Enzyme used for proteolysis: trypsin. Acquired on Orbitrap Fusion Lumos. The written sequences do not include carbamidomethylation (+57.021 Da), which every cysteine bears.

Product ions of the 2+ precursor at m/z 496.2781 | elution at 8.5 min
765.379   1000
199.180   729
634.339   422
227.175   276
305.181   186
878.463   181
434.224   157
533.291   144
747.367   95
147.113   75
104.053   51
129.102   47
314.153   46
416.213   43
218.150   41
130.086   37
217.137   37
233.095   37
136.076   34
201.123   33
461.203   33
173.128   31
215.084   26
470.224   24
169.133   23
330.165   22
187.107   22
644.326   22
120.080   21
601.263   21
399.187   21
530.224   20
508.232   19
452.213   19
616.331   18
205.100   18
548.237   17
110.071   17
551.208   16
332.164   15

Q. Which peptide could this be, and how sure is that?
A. LLMTVESAK
Conf.: secure, 99%

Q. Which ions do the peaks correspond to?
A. immonium M = 104.053, y1-H2O+ = 129.102, y1-NH3+ = 130.086, y1+ = 147.113, a2+ = 199.180, y2-NH3+ = 201.123, MT-CO internal = 205.100, MT-H2O internal = 215.084, y2+ = 218.150, b2+ = 227.175, MT internal = 233.095, y3+ = 305.181, MTV-H2O internal = 314.153, TVE internal = 330.165, MTV internal = 332.164, y4-H2O+ = 416.213, y4+ = 434.224, MTVE internal = 461.203, y5+ = 533.291, y6-H2O+ = 616.331, y6+ = 634.339, y7-H2O+ = 747.367, y7+ = 765.379, y8+ = 878.463

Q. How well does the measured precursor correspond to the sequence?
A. Calculation gives m/z 496.2783, hence an error of -0.3 ppm.